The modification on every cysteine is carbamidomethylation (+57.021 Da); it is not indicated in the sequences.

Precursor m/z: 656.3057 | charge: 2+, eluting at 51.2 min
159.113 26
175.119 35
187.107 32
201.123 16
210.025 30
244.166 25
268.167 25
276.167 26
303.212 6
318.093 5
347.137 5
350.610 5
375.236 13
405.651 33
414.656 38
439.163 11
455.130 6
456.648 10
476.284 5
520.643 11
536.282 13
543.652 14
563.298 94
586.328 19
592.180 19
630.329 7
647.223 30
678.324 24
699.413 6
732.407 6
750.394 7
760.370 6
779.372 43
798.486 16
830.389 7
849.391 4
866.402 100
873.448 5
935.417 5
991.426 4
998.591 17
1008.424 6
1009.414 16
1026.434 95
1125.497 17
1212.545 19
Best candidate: VSVCSTDGMSIR
ID confidence: confident, 99%
Modified residues: only the fixed ones
Elemental formula: C51H90N16O20S2
Theoretical neutral mass: 1310.5959 Da
Intensity explained: 59%
Cleavages seen: 9 of 11
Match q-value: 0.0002
From protein: C3/C5 convertase (LOC106569366, A0ABM3CUK0)
Residues: 24-35
Species: Salmo salar
Termini: one end was not made by the enzyme
Fragment annotation:
159.113 26 a_2+
175.119 35 y_1+
187.107 32 b_2+
201.123 16 internal-SI
210.025 30 n/a
244.166 25 n/a
268.167 25 b_3-H2O+
276.167 26 n/a
303.212 6 n/a
318.093 5 n/a
347.137 5 internal-SVC
350.610 5 n/a
375.236 13 y_3+
405.651 33 n/a
414.656 38 n/a
439.163 11 n/a
455.130 6 n/a
456.648 10 n/a
476.284 5 n/a
520.643 11 n/a
536.282 13 n/a
543.652 14 n/a
563.298 94 y_5+
586.328 19 n/a
592.180 19 n/a
630.329 7 n/a
647.223 30 n/a
678.324 24 y_6+
699.413 6 n/a
732.407 6 n/a
750.394 7 n/a
760.370 6 n/a
779.372 43 y_7+
798.486 16 n/a
830.389 7 n/a
849.391 4 n/a
866.402 100 y_8+
873.448 5 n/a
935.417 5 n/a
991.426 4 n/a
998.591 17 n/a
1008.424 6 y_9-H2O+
1009.414 16 y_9-NH3+
1026.434 95 y_9+
1125.497 17 y_10+
1212.545 19 y_11+

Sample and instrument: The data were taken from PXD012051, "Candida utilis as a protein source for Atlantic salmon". The sample under study is from Salmo salar. Sample details: material: blood plasma. The digestion used trypsin. Data were collected on Q Exactive.